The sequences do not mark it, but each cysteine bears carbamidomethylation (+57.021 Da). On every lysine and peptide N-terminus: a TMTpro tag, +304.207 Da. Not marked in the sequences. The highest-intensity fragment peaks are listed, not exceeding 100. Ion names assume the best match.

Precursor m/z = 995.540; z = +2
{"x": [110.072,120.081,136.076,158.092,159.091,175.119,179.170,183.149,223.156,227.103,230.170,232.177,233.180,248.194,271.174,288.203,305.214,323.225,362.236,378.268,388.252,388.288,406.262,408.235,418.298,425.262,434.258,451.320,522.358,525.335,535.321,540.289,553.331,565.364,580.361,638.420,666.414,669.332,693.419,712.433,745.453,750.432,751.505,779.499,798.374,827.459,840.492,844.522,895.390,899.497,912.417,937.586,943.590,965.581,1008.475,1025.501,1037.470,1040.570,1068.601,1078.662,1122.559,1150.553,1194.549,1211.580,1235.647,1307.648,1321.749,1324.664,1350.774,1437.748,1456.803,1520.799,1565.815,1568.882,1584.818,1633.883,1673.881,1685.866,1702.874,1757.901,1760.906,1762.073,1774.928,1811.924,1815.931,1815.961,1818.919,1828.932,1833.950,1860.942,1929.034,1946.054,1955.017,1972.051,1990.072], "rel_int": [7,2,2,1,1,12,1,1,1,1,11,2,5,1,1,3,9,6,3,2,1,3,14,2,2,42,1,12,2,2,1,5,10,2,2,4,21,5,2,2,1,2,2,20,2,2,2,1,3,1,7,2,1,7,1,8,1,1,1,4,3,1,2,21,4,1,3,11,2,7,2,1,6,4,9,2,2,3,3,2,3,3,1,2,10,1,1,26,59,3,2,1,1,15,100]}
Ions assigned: 175.119 (y(1)), 288.203 (y(2)), 425.262 (y(3)), 540.289 (y(4)), 669.332 (y(5)), 798.374 (y(6)), 912.417 (y(7)), 1025.501 (y(8)), 1211.580 (y(9)), 1324.664 (y(10)), 1437.748 (y(11)), 1584.818 (y(12)), 406.262 (b(1)), 553.331 (b(2)), 666.414 (b(3)), 779.499 (b(4)), 965.581 (b(5)), 1078.662 (b(6)), 1321.749 (b(8)), 1565.815 (b(10)), 1702.874 (b(11)), 1815.961 (b(12)), 158.092 (y(1)-NH3), 271.174 (y(2)-NH3), 408.235 (y(3)-NH3), 895.390 (y(7)-NH3), 1008.475 (y(8)-NH3), 1194.549 (y(9)-NH3), 1307.648 (y(10)-NH3), 535.321 (b(2)-H2O), 378.268 (a(1)), 525.335 (a(2)), 638.420 (a(3)), 751.505 (a(4)), 937.586 (a(5)), 1990.072 (p), 110.072 (immonium H), 120.081 (immonium F), 159.091 (immonium W), 305.214 (cleaved tag)
Peptide matches:
- TFLIWINEEDHIR - secure, 99%
PTMs: only the fixed ones | Molecular formula: C86[13C]7H141N21[15N]2O25 | Intensity explained: 61% | Bonds covered: 12 of 12 | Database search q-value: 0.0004 | Stretches of unproven order: none

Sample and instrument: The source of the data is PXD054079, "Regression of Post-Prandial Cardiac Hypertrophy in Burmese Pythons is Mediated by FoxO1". Taxon: Python bivittatus. Sample details: material: heart ventricle tissue; mixed: pooled feeding timepoints (TMT multiplex). Protein digestion was performed with trypsin. Note that the instrument was Q Exactive HF-X. Processing: isotope clusters collapsed and converted to charge 1; other peaks left as measured.